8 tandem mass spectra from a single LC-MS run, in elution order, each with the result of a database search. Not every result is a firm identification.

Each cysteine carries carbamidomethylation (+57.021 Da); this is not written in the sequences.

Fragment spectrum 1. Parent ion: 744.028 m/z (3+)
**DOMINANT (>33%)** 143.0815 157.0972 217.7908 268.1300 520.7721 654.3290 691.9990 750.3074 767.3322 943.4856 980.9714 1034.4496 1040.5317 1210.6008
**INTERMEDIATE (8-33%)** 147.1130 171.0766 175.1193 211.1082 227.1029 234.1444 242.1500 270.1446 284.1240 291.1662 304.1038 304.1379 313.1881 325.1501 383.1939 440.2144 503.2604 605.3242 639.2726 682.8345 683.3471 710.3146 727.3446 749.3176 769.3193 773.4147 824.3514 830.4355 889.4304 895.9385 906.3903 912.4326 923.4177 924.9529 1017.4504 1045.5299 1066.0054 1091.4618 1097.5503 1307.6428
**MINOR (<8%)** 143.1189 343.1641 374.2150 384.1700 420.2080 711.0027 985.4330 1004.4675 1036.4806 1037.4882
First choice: VGP[Oxidation]P[Oxidation]GPSGNAGPP[Oxidation]GPP[Oxidation]GPAGKEGSK
P(correct): 0.75
Lower-ranked matches: anything else - 0.25
Peak identities: internal-GP[Oxidation]-CO 143.0815, y1 147.1130, b2 157.0972, internal-GP[Oxidation] 171.0766, internal-PP[Oxidation] 211.1082, internal-P[Oxidation]P[Oxidation] 227.1029, y2 234.1444, a3 242.1500, internal-P[Oxidation]GP 268.1300, b3 270.1446, internal-GP[Oxidation]P[Oxidation] 284.1240, y3 291.1662, internal-GPP[Oxidation]G 325.1501, b4 383.1939, y4 420.2080, b5 440.2144, y11^2 520.7721, y6 605.3242, y14^2 654.3290, y15^2 682.8345, y23^3 691.9990, y24^3 711.0027, y8 773.4147, y9 830.4355, y20^2 895.9385, b11-NH3 906.3903, b11 923.4177, y10 943.4856, y22^2 980.9714, y23^2 1037.4882, y11 1040.5317, y24^2 1066.0054, y12 1097.5503, y13 1210.6008, y14 1307.6428

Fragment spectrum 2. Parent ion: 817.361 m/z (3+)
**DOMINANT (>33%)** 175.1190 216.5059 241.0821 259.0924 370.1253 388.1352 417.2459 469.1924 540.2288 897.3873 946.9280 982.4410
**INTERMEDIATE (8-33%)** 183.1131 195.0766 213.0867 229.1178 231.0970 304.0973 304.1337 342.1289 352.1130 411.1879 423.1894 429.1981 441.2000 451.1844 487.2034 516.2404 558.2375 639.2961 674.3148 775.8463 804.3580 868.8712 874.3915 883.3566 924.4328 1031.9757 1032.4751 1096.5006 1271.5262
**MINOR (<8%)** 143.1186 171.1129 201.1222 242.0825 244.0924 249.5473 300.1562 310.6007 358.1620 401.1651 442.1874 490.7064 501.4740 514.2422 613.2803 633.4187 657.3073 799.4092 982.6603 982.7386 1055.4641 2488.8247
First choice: EEEVAVGEGPGPRGD[Dehydrated]DAETGPRED
P(correct): 0.20
Lower-ranked matches: EEEVAVGEGPGPRGDD[Dehydrated]AETGPRED - 0.20; anything else - 0.60
Peak identities for the leading candidate: internal-VA-CO 143.1186, internal-VA 171.1129, internal-EV-CO 201.1222, internal-EV 229.1178, a2 231.0970, b2-H2O 241.0821, internal-GEG 244.0924, b2 259.0924, internal-EVA 300.1562, internal-EEV 358.1620, b3-H2O 370.1253, b3 388.1352, internal-EEVA 429.1981, b4-H2O 469.1924, b4 487.2034, y4 516.2404, b5-H2O 540.2288, b5 558.2375, b6-H2O 639.2961, b6 657.3073, y6 674.3148, y15^2 775.8463, y16^2 804.3580, y17^2 868.8712, y8 874.3915, y18^2 897.3873, y19^2 946.9280, y20^2 982.4410, y21^2 1031.9757, y21^2 isotope 1032.4751, y22^2 1096.5006

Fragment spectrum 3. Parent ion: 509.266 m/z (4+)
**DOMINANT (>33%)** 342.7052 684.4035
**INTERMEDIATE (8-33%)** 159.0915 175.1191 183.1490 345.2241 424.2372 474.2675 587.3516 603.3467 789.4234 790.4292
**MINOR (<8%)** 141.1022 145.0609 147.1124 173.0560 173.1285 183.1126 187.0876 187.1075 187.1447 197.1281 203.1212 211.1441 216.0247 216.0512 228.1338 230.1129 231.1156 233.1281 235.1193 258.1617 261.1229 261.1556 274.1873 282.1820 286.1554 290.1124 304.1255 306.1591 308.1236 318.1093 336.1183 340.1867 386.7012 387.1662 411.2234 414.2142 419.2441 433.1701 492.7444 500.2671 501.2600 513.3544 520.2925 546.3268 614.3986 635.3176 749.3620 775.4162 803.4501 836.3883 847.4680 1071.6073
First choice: PIAQKPEPHSLSNDTLMR
P(correct): 0.90
Peak identities: y1 175.1191, a2 183.1490, b2 211.1441, b5-NH3^2 261.1556, b3 282.1820, y2 306.1591, y3 419.2441, y4 520.2925, y5 635.3176, y6 749.3620, y7 836.3883

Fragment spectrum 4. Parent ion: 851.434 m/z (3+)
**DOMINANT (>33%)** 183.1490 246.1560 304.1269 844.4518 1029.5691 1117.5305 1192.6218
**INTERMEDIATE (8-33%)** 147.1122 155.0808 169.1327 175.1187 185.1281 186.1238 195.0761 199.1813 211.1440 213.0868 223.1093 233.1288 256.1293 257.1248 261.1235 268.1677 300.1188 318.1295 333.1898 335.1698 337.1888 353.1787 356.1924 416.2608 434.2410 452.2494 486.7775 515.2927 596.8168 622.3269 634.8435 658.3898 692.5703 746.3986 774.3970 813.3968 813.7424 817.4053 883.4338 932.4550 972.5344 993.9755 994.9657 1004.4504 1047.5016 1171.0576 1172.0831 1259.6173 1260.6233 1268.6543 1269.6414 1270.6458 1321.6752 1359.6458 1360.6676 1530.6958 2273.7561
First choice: LPGPTVCASYALEYGKGELEIQR at M+1
P(correct): 0.99
Peak identities: internal-PG 155.0808, y1 175.1187, a2 183.1490, internal-AL 185.1281, internal-GK 186.1238, b2 211.1440, internal-GPT 256.1293, b3 268.1677, internal-PGPT 353.1787, y3 416.2608, internal-PGPTV 452.2494, y8^2 486.7775, y9^2 515.2927, y10^2 596.8168, y5 658.3898, y7 844.4518, b9 883.4338, y8 972.5344, y17^2 993.9755, y9 1029.5691, b11 1117.5305, y21^2 1171.0576, y10 1192.6218, y11 1321.6752, b13 1359.6458

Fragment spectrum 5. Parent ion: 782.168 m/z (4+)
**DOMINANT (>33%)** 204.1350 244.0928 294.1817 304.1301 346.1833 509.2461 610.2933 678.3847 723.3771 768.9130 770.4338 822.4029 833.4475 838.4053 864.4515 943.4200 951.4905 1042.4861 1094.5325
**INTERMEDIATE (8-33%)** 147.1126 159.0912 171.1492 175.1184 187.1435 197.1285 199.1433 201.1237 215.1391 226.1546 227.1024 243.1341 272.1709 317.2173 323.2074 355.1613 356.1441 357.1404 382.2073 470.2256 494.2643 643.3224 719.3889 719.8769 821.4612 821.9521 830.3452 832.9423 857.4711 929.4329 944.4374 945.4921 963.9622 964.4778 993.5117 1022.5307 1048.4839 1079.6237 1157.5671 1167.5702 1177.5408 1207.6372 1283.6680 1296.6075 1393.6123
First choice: TTSHNTMGLVVVDKPPKPSLSAWPSTVFK at M+1
P(correct): 0.90
Peak identities: y1 147.1126, imm W 159.0912, y3^2 197.1285, y2 294.1817, internal-KPP 323.2074, y6 678.3847, y15^2 821.4612, b8 830.3452, y7 864.4515, b9 943.4200, b28^3 993.5117, y9 1022.5307, b10 1042.4861

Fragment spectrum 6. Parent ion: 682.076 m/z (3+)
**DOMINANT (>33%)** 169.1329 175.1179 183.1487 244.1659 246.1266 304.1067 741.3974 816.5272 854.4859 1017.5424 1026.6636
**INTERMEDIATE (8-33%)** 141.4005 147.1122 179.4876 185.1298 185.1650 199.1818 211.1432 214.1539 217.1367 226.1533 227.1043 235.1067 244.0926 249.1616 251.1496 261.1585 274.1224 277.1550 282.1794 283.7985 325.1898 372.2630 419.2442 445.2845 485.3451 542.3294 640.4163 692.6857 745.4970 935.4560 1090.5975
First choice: RLQQSQLYPIAIFIKPK at M+1
P(correct): 0.99
Peak identities: y1 147.1122, y2-H2O 226.1533, y2 244.1659, internal-PIA 282.1794, y3 372.2630, y4 485.3451, internal-PIAIF 542.3294, b6 741.3974, y6 745.4970, y7 816.5272, b7 854.4859, b8 1017.5424, y9 1026.6636

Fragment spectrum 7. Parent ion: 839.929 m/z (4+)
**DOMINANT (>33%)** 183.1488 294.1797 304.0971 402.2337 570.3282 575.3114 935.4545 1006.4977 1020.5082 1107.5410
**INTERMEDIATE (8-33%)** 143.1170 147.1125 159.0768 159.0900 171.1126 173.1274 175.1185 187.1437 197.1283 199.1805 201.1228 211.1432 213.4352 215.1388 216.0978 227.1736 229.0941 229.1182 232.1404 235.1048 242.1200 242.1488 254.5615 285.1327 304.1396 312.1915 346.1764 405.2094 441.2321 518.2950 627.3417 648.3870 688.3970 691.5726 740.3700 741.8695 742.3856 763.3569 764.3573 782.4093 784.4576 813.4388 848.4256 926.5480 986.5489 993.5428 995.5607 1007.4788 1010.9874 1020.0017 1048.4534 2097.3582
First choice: VFRVPVLDHWWQTETGSPITASCIGLGNSK at M+1
P(correct): 0.90
Peak identities: y1 147.1125, imm W 159.0900, internal-PIT-H2O 294.1797, internal-PIT 312.1915, y4 405.2094, y5 518.2950, y6 575.3114, y7 688.3970, b12^2 782.4093, y8 848.4256, b8 926.5480, y9 935.4545, y10 1006.4977, b17-H2O^2 1010.9874, b17^2 1020.0017, b17^2 isotope 1020.5082, y11 1107.5410

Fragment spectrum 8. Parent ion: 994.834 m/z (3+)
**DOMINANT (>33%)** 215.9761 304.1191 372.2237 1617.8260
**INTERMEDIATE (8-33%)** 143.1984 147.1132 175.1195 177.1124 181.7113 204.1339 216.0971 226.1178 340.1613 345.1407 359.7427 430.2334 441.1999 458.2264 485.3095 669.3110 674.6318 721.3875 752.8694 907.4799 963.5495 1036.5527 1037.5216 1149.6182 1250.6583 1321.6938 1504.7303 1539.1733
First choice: TNEIVEEQYTPQNLATLESVFQELGK at M+2
P(correct): 0.90
Peak identities: y1 147.1132, y2 204.1339, b2 216.0971, internal-PQN 340.1613, b3 345.1407, b4-NH3 441.1999, b4 458.2264, b6-NH3 669.3110, y6 721.3875, y8 907.4799, y10 1149.6182, y11 1250.6583, y12 1321.6938

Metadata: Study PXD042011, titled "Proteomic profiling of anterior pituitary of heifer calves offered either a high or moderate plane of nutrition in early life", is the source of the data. Taxon: Bos taurus. Experimental condition: material: anterior pituitary; time: 21 weeks of age. For digestion, trypsin was used. The mass spectrometer used was Q Exactive HF, with HCD as the fragmentation method.